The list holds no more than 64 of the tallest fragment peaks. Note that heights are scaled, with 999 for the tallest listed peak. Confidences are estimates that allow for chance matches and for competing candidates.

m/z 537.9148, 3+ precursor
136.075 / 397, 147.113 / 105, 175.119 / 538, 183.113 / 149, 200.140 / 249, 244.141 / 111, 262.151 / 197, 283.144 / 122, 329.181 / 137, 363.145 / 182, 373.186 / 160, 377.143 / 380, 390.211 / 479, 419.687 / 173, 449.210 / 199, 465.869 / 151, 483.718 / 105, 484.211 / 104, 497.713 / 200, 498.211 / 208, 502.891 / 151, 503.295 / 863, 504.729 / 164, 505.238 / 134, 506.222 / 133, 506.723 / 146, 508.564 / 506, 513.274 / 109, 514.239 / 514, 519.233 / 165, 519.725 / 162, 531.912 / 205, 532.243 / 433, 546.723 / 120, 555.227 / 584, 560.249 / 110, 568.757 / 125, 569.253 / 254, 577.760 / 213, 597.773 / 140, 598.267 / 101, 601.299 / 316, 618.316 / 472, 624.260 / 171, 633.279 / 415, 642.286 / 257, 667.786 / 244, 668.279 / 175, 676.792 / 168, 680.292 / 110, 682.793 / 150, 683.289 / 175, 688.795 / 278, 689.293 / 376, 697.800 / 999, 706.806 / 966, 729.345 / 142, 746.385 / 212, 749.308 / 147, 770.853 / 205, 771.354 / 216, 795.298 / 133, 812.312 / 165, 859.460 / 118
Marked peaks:
| m/z | ion |
|---|---|
| 175.119 | y(1) |
| 262.151 | y(2) |
| 390.211 | y(3) |
| 503.295 | y(4) |
| 618.316 | y(5) |
| 746.385 | y(6) |
| 859.460 | y(7) |
| 577.760 | y(9)++ |
| 642.286 | y(10)++ |
| 706.806 | y(11)++ |
| 770.853 | y(12)++ |
| 514.239 | y(12)+++ |
| 200.140 | b(2) |
| 329.181 | b(3) |
| 377.143 | b(6)++ |
| 497.713 | b(8)++ |
| 555.227 | b(9)++ |
| 244.141 | y(2)-H2O |
| 373.186 | y(3)-NH3 |
| 601.299 | y(5)-NH3 |
| 504.729 | y(8)-H2O++ |
| 568.757 | y(9)-H2O++ |
| 633.279 | y(10)-H2O++ |
| 697.800 | y(11)-H2O++ |
| 183.113 | b(2)-NH3 |
| 569.253 | b(5)-NH3 |
| 531.912 | p-H2O+++ |
| 532.243 | p-NH3+++ |
| 498.211 | b(8)++ 13C |
| 771.354 | y(12)++ 13C |
Plausible peptides:
* AKEEQELQDIQSR with a calcium ion in place of two protons (+37.947 Da); the site is not settled | fairly confident
Source protein: Neuronal membrane glycoprotein M6-b (Gpm6b, P35803)
Protein positions: 307-319

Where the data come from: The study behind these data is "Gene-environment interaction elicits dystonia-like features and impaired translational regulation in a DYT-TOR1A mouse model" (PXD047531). The sample material stems from Mus musculus. Experimental condition: material: cerebral cortex; treatment: naive (no nerve injury); fraction: 5. The proteins had been digested by trypsin. Fragmentation by HCD; spectra measured on Orbitrap Fusion.